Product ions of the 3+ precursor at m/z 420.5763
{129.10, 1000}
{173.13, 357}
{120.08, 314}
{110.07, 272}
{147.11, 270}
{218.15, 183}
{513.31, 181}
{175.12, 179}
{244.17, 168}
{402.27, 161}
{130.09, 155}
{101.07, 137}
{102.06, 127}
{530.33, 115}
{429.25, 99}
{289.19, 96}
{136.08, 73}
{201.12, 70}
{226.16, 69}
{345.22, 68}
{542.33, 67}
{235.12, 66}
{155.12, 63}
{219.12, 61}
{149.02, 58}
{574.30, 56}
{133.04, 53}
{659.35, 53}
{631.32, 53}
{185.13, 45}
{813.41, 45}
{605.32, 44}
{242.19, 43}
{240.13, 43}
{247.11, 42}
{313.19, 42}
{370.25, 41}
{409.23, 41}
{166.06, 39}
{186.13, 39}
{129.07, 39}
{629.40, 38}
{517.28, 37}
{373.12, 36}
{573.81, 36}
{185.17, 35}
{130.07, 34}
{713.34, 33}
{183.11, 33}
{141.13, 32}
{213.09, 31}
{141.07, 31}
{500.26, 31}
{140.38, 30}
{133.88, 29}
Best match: LKQM[+15.9949]NVQLAAK
Certainty: 99%
Close rivals: none
Elemental formula: C54H98N16O16S | Calculated mass: 1258.7067 Da | Mass error: +0.3 ppm | Share of listed intensity explained: 47% | Backbone bonds with an ion: 9 of 10 | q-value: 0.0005 | Protein match: Voltage-gated hydrogen channel 1 (HVCN1, Q96D96) | Position in protein: 231-241 | Precursor neutral mass: 1258.707 Da
Peak annotations:
y1-H2O 129.10
y1 147.11
y2 218.15
y5-NH3 513.31
y4 402.27
y1-NH3 130.09
Imm-Q 101.07
y5 530.33
y3 289.19
y2-NH3 201.12
b5 631.32
b2 242.19
int(QLA) 313.19
b3 370.25
y6 629.40
b4 517.28
b4-NH3 500.26

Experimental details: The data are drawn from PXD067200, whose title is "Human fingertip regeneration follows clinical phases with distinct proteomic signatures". The origin of the sample is Homo sapiens. Recorded for this sample: material: wound fluid; clinical group: fingertip amputation wound; treatment: silicone finger cap. Enzyme: trypsin. Instrument: Q Exactive HF.